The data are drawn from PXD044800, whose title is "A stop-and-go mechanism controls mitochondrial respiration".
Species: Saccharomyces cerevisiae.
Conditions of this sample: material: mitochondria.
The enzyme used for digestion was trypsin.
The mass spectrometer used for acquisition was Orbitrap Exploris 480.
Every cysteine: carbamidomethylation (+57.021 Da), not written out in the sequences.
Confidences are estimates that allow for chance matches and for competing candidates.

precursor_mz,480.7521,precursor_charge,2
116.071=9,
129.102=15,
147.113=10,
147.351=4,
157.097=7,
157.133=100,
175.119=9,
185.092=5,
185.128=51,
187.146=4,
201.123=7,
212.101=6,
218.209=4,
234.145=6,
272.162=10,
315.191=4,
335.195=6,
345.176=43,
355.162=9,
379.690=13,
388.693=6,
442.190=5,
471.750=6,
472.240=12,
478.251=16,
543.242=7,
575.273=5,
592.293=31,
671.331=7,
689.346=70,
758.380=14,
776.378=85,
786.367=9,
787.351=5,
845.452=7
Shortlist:
#1 ALSPNE(me)TSK (prob. 0.90)
Modified residues: methylation on E6; Formula: C40H69N11O16; Calculated monoisotopic mass: 959.4924 Da; Explained intensity: 89%; Backbone bonds with an ion: 7 of 8; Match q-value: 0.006; Protein's organism: Saccharomyces cerevisiae; Order taken from the database: A1-L2
Peaks accounted for:
116.071=9 (unassigned),
129.102=15 (y1-H2O),
147.113=10 (y1),
147.351=4 (unassigned),
157.097=7 (int. SP-CO),
157.133=100 (a2),
175.119=9 (unassigned),
185.092=5 (int. SP),
185.128=51 (b2),
187.146=4 (unassigned),
201.123=7 (int. LS),
212.101=6 (int. PN),
218.209=4 (unassigned),
234.145=6 (y2),
272.162=10 (b3),
315.191=4 (unassigned),
335.195=6 (y3),
345.176=43 (y6++),
355.162=9 (int. PNE(me)),
379.690=13 (y7-H2O++),
388.693=6 (y7++),
442.190=5 (int. SPNE(me)),
471.750=6 (prec-H2O++),
472.240=12 (prec-NH3++),
478.251=16 (y4),
543.242=7 (int. PNE(me)TS),
575.273=5 (y5-NH3),
592.293=31 (y5),
671.331=7 (y6-H2O),
689.346=70 (y6),
758.380=14 (unassigned),
776.378=85 (y7),
786.367=9 (unassigned),
787.351=5 (unassigned),
845.452=7 (unassigned)